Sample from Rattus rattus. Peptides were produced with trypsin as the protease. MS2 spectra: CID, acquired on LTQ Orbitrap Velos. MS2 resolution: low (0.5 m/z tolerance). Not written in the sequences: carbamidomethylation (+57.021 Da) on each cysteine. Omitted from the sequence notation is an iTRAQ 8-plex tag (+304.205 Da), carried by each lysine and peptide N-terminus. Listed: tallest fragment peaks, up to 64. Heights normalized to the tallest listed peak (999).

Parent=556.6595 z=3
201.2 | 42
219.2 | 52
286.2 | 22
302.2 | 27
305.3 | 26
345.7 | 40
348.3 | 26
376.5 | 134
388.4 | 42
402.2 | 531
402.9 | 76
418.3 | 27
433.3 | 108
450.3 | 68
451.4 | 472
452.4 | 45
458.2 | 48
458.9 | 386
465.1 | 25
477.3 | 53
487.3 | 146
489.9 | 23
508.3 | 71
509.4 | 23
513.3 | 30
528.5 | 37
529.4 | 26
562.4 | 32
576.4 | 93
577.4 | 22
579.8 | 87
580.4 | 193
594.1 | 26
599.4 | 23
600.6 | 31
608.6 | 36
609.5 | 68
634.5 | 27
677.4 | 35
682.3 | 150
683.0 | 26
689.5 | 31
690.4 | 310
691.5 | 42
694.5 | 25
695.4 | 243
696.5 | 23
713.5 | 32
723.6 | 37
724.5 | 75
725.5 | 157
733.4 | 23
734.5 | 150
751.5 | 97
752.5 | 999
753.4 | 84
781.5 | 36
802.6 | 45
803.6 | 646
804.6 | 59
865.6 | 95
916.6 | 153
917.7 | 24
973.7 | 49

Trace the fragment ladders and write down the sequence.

Neutral precursor mass: 1666.957 Da, from m/z 556.6595 at charge 3+.

From the C-terminus, the y series, with water plus one proton (19.018) as its origin:
y1 451.4: +432.4 = K(+304.21)
y2 580.4: +129.0 = E
y3 695.4: +115.0 = D
y4 752.5: +57.1 = G
y5 865.6: +113.1 = L/I
Subtracting the last y ion from MH+: 802.4 = a gap, left open

Series: b; read from: N-terminus; start: a proton (1.007):
b2 477.3: +476.3 = possibly A + T, or D + G, after taking off the terminal +304.21
b3 576.4: +99.1 = V
b4 690.4: +114.0 = N
b5 803.6: +113.2 = L/I
b6 916.6: +113.0 = L/I
b7 973.7: +57.1 = G
Delta mass, final b ion to full peptide (MH+ minus water): 676.3 = a gap, left open

Reading, N- to C-terminus: <476.3>VNLLGDEK (unresolved stretches are given as masses). L is written for L/I.

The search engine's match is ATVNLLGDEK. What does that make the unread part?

476.3: [iTRAQ8plex]-AT, 476.290 by calculation
Peptide mass: 1666.972 Da (calculated).

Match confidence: good, 90%
Assignments: 402.2 (b5++), 433.3 (y5++), 451.4 (y1), 452.4 (y1 M+1), 458.9 (b6++), 477.3 (b2), 487.3 (b7++), 489.9 (y6++), 562.4 (y2-H2O), 576.4 (b3), 577.4 (b3 M+1), 580.4 (y2), 609.5 (b9++), 677.4 (y3-H2O), 690.4 (b4), 691.5 (b4 M+1), 695.4 (y3), 696.5 (y3 M+1), 734.5 (y4-H2O), 752.5 (y4), 753.4 (y4 M+1), 803.6 (b5), 804.6 (b5 M+1), 865.6 (y5), 916.6 (b6), 917.7 (b6 M+1), 973.7 (b7)